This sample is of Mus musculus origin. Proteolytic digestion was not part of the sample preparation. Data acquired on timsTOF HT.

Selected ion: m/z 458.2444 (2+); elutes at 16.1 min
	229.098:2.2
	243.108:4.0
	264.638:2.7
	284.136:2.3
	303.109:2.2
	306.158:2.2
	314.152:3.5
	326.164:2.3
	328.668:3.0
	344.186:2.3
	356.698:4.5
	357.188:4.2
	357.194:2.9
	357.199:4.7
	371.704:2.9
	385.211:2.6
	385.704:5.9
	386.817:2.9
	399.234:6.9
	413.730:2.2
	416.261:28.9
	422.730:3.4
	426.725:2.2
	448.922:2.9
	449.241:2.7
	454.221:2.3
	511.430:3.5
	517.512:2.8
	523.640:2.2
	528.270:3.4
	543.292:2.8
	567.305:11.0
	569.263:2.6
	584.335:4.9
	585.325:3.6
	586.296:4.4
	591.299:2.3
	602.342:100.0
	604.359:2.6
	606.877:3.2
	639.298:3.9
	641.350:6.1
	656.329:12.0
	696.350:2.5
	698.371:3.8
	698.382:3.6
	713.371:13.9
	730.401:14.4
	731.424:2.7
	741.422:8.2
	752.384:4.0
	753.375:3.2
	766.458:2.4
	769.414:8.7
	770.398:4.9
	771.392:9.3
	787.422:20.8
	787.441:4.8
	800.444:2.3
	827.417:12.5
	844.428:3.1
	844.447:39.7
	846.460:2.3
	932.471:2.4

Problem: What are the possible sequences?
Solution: AGGQWRLQ
P(correct): 0.99
Close rivals: n/a

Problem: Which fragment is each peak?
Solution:
416.261,y3
602.342,y4
730.401,y5
787.422,y6
844.447,y7
422.730,y7²⁺
314.152,b4
656.329,b6
328.668,b6²⁺
769.414,b7
385.211,b7²⁺
399.234,y3-NH3
584.335,y4-H2O
713.371,y5-NH3
357.188,y5-NH3²⁺
770.398,y6-NH3
385.704,y6-NH3²⁺
827.417,y7-NH3
639.298,b6-NH3
752.384,b7-NH3
741.422,a7
449.241,precursor-H2O²⁺
243.108,int(GGQ)
528.270,int(GQWR)

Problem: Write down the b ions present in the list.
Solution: b4, b6 and b7.

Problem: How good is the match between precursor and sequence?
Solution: The calculated m/z is 458.2434, so the error is +2.2 ppm.